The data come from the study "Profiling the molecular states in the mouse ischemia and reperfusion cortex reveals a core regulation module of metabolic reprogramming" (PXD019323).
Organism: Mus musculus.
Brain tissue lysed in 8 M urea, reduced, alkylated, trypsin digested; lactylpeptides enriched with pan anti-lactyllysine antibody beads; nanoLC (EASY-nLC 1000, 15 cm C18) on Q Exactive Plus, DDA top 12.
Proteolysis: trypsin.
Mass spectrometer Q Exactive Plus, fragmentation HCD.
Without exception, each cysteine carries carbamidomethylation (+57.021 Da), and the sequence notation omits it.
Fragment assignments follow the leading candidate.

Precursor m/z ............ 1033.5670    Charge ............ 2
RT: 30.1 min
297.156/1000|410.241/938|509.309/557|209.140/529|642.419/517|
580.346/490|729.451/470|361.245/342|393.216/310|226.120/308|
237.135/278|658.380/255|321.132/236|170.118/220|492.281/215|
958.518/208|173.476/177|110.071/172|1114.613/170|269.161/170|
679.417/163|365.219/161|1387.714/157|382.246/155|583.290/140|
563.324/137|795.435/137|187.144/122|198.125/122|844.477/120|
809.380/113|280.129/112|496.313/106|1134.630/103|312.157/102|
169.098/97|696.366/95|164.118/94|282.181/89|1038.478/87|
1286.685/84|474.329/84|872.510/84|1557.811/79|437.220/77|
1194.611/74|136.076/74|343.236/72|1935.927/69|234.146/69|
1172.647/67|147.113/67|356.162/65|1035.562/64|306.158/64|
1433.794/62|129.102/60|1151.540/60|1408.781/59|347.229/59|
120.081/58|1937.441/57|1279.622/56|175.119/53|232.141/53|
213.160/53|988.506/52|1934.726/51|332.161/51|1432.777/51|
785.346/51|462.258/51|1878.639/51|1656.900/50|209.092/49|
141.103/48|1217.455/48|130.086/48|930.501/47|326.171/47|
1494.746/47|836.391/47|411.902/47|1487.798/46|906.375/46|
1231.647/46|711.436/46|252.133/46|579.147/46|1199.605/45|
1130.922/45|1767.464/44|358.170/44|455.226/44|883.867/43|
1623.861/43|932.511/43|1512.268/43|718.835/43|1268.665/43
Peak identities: [(147.11, "y1 +K"), (234.15, "y2 +S"), (347.23, "y3 +L"), (462.26, "y4 +D"), (658.38, "y6 +PV"), (872.51, "y7 +K(+86.04)"), (1035.56, "y8 +Y"), (1134.63, "y9 +V"), (237.14, "b2 +HV"), (932.51, "b10"), (1194.61, "b12 +VY"), (1408.78, "b13 +K(+86.04)"), (129.10, "y1-H2O"), (130.09, "y1-NH3"), (696.37, "b13-NH3++"), (1487.80, "b14-H2O"), (209.14, "a2"), (110.07, "immonium H"), (136.08, "immonium Y")]
Best candidate: HVPGGGSVQIVYK(+86.04)PVDLSK (75%)
Precursor neutral mass: 2065.119 Da